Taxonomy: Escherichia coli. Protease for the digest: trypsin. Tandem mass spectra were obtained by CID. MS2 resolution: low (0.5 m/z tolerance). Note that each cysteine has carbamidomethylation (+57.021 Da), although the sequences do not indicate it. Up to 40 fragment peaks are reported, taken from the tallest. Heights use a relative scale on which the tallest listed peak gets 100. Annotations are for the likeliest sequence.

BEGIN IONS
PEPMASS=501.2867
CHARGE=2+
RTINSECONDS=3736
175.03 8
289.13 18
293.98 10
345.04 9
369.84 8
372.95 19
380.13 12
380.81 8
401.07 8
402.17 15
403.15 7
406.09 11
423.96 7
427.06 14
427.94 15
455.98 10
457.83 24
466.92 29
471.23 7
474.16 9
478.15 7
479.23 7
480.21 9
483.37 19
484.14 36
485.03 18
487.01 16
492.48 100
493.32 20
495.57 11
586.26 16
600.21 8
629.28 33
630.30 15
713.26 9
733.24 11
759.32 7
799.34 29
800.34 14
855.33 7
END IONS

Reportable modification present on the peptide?
No reportable modification.

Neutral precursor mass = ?
1000.559 Da, which is the difference m/z − 1.00728 multiplied by 2.

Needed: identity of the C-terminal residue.
The residue is lysine (K).

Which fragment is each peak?
a2 at 175.03, y3 at 289.13, a4 at 345.04, b4 at 372.95, y4 at 402.17, b5 at 487.01, precursor-H2O^2 at 492.48, b6 at 600.21, y6 at 629.28, y6 13C at 630.30, b7 at 713.26, y8 at 799.34, y8 13C at 800.34, b9 at 855.33

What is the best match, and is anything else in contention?
#1 DSGLNIIAAK	98%

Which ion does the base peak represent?
The peak at m/z 492.48 is precursor-H2O^2: the whole peptide after loss of water.

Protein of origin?
Succinate--CoA ligase [ADP-forming] subunit beta (sucC, P0A838), residues 363 to 372.

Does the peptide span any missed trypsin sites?
No missed cleavages.